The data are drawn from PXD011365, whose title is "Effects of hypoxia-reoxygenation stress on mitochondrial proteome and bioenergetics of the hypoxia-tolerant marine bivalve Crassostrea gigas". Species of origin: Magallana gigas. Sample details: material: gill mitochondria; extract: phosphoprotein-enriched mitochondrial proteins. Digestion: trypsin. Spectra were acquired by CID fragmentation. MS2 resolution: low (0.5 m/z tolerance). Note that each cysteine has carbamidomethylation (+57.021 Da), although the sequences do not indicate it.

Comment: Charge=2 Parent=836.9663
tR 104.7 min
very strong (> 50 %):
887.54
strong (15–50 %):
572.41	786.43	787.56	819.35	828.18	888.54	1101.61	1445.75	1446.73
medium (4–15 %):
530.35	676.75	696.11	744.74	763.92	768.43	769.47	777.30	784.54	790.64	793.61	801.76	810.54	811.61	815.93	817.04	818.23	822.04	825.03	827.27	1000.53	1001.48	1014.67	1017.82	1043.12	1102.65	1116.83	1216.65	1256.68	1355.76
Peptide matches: {"VKNDDTIPFLLVGNK": "very strong, 99%"}
PTMs: none; Elemental formula: C76H125N19O23; Monoisotopic mass: 1671.9196 Da; Precursor mass error: -0.9 ppm; Cleavages seen: 10 of 14
Fragment annotation: y_5 (530.35) | b_5 or b_10(2+) (572.41) | b_14(2+) (763.92) | b_7-18 (768.43) | b_7 (786.43) | y_7 (790.64) | prec-18(2+) (828.18) | y_8 (887.54) | y_8 13C (888.54) | y_9 (1000.53) | y_9 13C (1001.48) | y_10 (1101.61) | y_10 13C (1102.65) | y_11 (1216.65) | b_11 (1256.68) | b_12 (1355.76) | y_13 (1445.75) | y_13 13C (1446.73)